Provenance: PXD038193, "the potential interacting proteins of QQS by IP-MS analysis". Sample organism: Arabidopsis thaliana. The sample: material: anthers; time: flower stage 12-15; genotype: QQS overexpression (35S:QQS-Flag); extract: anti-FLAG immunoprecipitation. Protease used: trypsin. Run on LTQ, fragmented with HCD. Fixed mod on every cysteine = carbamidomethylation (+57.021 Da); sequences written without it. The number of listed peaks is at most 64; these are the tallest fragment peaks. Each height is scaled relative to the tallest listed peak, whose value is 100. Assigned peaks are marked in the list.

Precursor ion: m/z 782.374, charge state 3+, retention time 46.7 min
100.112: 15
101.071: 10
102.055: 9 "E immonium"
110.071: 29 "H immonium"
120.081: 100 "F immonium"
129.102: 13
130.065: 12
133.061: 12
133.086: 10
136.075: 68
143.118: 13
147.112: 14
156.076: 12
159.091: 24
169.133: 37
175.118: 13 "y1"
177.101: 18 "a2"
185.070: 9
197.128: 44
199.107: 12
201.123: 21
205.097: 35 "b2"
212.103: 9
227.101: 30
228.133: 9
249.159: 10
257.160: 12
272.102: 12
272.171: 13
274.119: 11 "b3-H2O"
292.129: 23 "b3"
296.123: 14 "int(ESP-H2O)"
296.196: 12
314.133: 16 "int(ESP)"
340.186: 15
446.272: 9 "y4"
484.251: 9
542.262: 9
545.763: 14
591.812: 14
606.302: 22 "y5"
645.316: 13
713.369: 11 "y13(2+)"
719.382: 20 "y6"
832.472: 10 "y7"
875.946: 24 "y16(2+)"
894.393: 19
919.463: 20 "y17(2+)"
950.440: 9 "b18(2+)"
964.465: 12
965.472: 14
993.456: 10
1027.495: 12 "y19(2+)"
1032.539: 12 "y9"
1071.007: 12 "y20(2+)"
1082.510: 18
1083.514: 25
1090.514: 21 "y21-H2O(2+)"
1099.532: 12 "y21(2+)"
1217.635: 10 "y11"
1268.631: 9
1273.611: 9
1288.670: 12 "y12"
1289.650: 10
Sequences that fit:
1. FGSSESPEVHANAAEILCTVAR | 90%
Mods: only the fixed ones; Formula: C99H157N29O35S; Calculated monoisotopic mass: 2344.1118 Da; Bond coverage: 14 of 21; Neutral mass: 2344.100 Da